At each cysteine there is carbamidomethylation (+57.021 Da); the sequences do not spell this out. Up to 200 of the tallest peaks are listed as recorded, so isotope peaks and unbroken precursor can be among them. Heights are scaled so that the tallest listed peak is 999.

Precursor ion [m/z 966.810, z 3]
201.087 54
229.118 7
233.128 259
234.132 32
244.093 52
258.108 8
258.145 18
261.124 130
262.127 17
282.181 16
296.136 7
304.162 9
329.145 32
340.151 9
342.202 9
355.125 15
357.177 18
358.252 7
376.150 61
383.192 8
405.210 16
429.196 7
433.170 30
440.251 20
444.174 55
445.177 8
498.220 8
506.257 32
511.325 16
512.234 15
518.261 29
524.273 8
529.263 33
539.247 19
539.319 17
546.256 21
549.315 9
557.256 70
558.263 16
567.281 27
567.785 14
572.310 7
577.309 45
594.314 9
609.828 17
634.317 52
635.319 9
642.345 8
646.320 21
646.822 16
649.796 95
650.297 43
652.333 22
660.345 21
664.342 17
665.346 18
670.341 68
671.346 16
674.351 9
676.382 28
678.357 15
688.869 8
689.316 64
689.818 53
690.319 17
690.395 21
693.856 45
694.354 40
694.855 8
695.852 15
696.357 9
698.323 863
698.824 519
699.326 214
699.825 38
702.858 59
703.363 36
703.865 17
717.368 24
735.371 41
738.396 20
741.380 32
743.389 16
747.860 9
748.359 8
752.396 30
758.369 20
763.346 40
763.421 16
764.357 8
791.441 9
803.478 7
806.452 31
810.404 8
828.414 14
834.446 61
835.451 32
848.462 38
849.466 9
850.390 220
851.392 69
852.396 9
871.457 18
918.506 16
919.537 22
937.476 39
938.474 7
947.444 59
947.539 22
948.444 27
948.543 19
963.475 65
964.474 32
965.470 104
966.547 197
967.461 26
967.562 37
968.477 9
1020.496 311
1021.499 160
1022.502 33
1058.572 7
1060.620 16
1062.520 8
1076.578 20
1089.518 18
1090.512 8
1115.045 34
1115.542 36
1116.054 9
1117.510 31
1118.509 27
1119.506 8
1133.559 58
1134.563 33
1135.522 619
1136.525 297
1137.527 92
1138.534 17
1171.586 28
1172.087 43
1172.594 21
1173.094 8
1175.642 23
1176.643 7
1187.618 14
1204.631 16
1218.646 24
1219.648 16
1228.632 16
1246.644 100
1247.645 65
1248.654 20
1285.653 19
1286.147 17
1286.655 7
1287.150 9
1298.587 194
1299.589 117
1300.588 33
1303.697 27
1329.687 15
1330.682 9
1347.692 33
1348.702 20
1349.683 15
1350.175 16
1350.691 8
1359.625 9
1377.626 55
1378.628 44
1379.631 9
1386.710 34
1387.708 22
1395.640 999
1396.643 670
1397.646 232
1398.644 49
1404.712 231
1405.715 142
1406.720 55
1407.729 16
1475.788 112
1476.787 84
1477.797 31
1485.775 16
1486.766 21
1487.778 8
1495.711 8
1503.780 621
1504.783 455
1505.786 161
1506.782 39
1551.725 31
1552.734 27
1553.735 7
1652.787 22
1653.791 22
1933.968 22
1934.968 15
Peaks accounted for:
ion	m/z
b_2	201.09
internal DL	229.12
internal PY-28	233.13
internal PY-28 isotope	234.13
internal QD	244.09
internal EQ	258.11
internal TGV	258.15
internal PY	261.12
internal PY isotope	262.13
internal PAI	282.18
internal ASH	296.14
y_2	304.16
b_3	329.15
internal DLL	342.20
internal QDL	357.18
internal PYN[Deamidated]	376.15
y_3	405.21
internal PYN[Deamidated]G	433.17
internal PAITG	440.25
b_4	444.17
b_4 isotope	445.18
y_4	506.26
a_5	529.26
b_5-18	539.25
internal PAITGV	539.32
internal PYN[Deamidated]GL	546.26
b_5	557.26
b_5 isotope	558.26
b_11^2+	567.28
b_11^2+ isotope	567.79
y_5	634.32
y_5 isotope	635.32
a_6	642.35
y_11^2+	649.80
y_11^2+ isotope	650.30
b_6-18	652.33
b_13-18^2+	665.35
b_6	670.34
b_6 isotope	671.35
b_13^2+	674.35
y_12-18^2+	689.32
y_12-18^2+ isotope	689.82
y_12-18^2+ 2nd isotope	690.32
b_14-18^2+	693.86
b_14-18^2+ isotope	694.35
b_14-18^2+ 2nd isotope	694.86
y_12^2+	698.32
y_12^2+ isotope	698.82
y_12^2+ 2nd isotope	699.33
y_12^2+ 3rd isotope	699.83
b_14^2+	702.86
b_14^2+ isotope	703.36
b_14^2+ 2nd isotope	703.87
b_7	741.38
b_15-18^2+	743.39
y_13^2+	747.86
y_13^2+ isotope	748.36
b_15^2+	752.40
b_8-18	810.40
b_8	828.41
y_7	850.39
y_7 isotope	851.39
y_7 2nd isotope	852.40
y_8	963.48
y_8 isotope	964.47
b_19^2+	968.48
y_9	1020.50
y_9 isotope	1021.50
y_9 2nd isotope	1022.50
b_10	1062.52
y_21^2+	1115.05
y_21^2+ isotope	1115.54
y_21^2+ 2nd isotope	1116.05
y_10-18	1117.51
y_10-18 isotope	1118.51
y_10-18 2nd isotope	1119.51
b_11	1133.56
b_11 isotope	1134.56
y_10	1135.52
y_10 isotope	1136.53
y_10 2nd isotope	1137.53
y_10 3rd isotope	1138.53
y_22^2+	1171.59
y_22^2+ isotope	1172.09
y_22^2+ 2nd isotope	1172.59
y_22^2+ 3rd isotope	1173.09
a_12	1218.65
a_12 isotope	1219.65
b_12-18	1228.63
b_12	1246.64
b_12 isotope	1247.65
b_12 2nd isotope	1248.65
y_24^2+	1285.65
y_24^2+ isotope	1286.15
y_24^2+ 2nd isotope	1286.66
y_24^2+ 3rd isotope	1287.15
y_11	1298.59
y_11 isotope	1299.59
y_11 2nd isotope	1300.59
b_13-18	1329.69
b_13-18 isotope	1330.68
b_13	1347.69
b_13 isotope	1348.70
y_25^2+	1349.68
y_25^2+ isotope	1350.18
y_12-18	1377.63
y_12-18 isotope	1378.63
y_12-18 2nd isotope	1379.63
b_14-18	1386.71
b_14-18 isotope	1387.71
y_12	1395.64
y_12 isotope	1396.64
y_12 2nd isotope	1397.65
y_12 3rd isotope	1398.64
b_14	1404.71
b_14 isotope	1405.72
b_14 2nd isotope	1406.72
b_14 3rd isotope	1407.73
a_15	1475.79
a_15 isotope	1476.79
a_15 2nd isotope	1477.80
b_15-18	1485.78
b_15-17	1486.77
b_15-17 isotope	1487.78
b_15	1503.78
b_15 isotope	1504.78
b_15 2nd isotope	1505.79
b_15 3rd isotope	1506.78
y_14	1551.73
y_14 isotope	1552.73
y_14 2nd isotope	1553.74
y_15	1652.79
y_15 isotope	1653.79
y_18	1933.97
y_18 isotope	1934.97
Possible identities: {"AEQDLLASHPAITGVPYN[Deamidated]GLSEQTTER": "99%"}
Mods: deamidation on N18
Molecular formula: C124H196N34O46
Matched intensity: 88%
Bond coverage: 23 of 26
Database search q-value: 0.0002
Precursor neutral mass: 2897.408 Da

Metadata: Material from Synechocystis sp. PCC 6803 substr. GT-I was analysed. The sample: strain: PCC 6803 substrain GT-I; material: cells; medium: BG-11; setting: turbidostat photobioreactor, artificial day-night light regime, 7% CO2. Protease used: trypsin. How were the spectra acquired? On Q Exactive HF, using HCD.